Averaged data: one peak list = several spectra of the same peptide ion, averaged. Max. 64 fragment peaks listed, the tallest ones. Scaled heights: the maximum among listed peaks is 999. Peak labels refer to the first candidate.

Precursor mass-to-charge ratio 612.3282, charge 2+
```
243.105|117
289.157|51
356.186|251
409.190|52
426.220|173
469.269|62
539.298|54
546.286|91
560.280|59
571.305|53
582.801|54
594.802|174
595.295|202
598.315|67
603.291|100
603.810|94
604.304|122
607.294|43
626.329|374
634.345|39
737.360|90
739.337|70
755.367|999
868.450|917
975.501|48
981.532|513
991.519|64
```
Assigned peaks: {"289.157": "y2 +NR", "539.298": "y4 +LH", "626.329": "y5 +S", "755.367": "y6 +E", "868.450": "y7 +I", "981.532": "y8 +L", "243.105": "b2 +NQ", "356.186": "b3 +L", "469.269": "b4 +I", "598.315": "b5 +E", "409.190": "y3-NH3", "737.360": "y6-H2O", "603.810": "precursor-NH3(2+)", "604.304": "precursor-NH3(2+) 13C"}
Possible sequences: {"NQLIESLHNR": 0.99}
Mods: none
Explained intensity: 76%
Bonds covered: 6 of 9

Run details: Species: Zea mays. The spectra were recorded with CID fragmentation.